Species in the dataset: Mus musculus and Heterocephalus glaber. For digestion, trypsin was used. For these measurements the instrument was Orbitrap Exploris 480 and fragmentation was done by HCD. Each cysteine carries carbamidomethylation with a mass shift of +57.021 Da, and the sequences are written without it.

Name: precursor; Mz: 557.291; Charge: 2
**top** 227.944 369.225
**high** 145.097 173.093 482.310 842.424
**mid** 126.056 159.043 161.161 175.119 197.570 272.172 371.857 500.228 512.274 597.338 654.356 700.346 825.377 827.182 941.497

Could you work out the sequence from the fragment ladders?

Neutral mass 1112.567 Da (precursor m/z 557.291, 2+).

Reading the y ions from the C-terminus, with water plus a proton (19.018) as the start:
y1 175.119: +156.101 = R
y2 272.172: +97.053 = P
y3 369.225: +97.053 = P
y4 482.310: +113.085 = L/I
y5 597.338: +115.028 = D
y6 654.356: +57.018 = G
Difference between MH+ and the last y ion: 459.22 = unidentified residues

From these steps alone: [459.22 Da]GDLPPR. Leu and Ile weigh the same, so both are written L.

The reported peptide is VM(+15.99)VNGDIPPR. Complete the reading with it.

The gap of 459.22 is VM(+15.99)VN, calculated 459.215.
Whole peptide: calculated 1112.565 Da, measured 1112.567.

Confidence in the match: 99%
Peak labels: 369.225 is y3, 482.310 is y4, 597.338 is y5, 272.172 is y2, 825.377 is b8-17, 175.119 is y1, 654.356 is y6